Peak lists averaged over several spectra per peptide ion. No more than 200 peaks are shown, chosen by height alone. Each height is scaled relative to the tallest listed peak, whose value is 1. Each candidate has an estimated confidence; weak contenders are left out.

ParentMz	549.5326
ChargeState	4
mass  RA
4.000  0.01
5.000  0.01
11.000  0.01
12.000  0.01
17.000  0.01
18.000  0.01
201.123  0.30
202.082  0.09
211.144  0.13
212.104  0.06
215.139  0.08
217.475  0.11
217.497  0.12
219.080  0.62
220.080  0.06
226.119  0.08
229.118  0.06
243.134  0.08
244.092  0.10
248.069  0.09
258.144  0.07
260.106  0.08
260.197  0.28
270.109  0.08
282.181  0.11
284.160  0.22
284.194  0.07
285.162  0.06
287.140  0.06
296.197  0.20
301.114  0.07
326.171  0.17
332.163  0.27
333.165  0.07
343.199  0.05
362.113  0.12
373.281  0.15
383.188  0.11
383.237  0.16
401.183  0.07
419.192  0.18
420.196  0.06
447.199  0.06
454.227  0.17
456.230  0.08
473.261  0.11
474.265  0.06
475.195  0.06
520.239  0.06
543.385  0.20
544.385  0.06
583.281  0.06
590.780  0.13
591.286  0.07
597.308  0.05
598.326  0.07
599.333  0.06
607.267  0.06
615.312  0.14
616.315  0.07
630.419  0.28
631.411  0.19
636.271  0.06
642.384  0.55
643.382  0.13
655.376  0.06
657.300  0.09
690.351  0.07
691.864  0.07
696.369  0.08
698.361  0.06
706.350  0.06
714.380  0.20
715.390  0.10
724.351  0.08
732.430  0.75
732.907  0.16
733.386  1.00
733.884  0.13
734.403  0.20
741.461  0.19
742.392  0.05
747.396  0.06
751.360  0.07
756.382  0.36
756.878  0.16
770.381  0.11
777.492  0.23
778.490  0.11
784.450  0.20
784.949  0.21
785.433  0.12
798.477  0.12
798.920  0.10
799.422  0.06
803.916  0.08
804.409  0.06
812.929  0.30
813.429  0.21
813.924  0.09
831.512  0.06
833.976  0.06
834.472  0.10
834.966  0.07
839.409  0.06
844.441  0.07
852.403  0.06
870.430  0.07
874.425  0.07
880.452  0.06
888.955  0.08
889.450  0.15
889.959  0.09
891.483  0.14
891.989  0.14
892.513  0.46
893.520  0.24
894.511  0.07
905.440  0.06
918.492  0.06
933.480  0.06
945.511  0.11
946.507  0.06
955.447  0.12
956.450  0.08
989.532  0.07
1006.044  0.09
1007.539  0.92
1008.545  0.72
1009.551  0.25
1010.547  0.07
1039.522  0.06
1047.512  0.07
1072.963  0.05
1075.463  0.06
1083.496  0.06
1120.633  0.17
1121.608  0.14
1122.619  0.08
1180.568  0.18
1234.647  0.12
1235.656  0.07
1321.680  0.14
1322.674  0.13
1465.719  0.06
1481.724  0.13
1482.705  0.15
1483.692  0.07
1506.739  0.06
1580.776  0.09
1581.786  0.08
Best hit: SMISPVVC(cam)SNIDDFSGLIIK, probability 99%
Formula: C96H159N23O31S2
Backbone bonds with an ion: 15 of 19
Peak annotations: 1007.54 y9+, 1008.55 y9+ M+1, 219.08 b2+, 892.51 y8+, 260.20 y2+, 630.42 y6+, 332.16 b3+, 1009.55 y9+ M+2, 893.52 y8+ M+1, 777.49 y7+, 284.16 internal SPV, 714.38 b7+, 296.20 internal PVV, 543.39 y5+, 419.19 b4+, 1120.63 y10+, 373.28 y3+, 1482.71 y13+ M+1, 889.45 y16++ M+1, 615.31 b6+, 1321.68 y12+, 1322.67 y12+ M+1, 1481.72 y13+, 1234.65 y11+, 362.11 internal C(cam)SN, 778.49 y7+ M+1, 715.39 b7+ M+1, 657.30 internal PVVC(cam)SN, 889.96 y16++ M+2, 1580.78 y14+, 1581.79 y14+ M+1, 696.37 b7-H2O+, 456.23 internal PVVC(cam), 888.96 y16++, 333.17 b3+ M+1, 401.18 b4-H2O+, 284.19 internal GLI, 258.14 internal SGL, 1483.69 y13+ M+2, 874.43 b8+, 616.32 b6+ M+1, 1235.66 y11+ M+1, 989.53 y9-H2O+, 1010.55 y9+ M+3, 894.51 y8+ M+2, 880.45 y16-NH3++, 220.08 b2+ M+1, 285.16 internal SPV M+1, 1075.46 b10+, 420.20 b4+ M+1, 544.39 y5+ M+1, 475.20 internal C(cam)SNI, 597.31 b6-H2O+

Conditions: Species of origin: Escherichia coli. The method of fragmentation was HCD.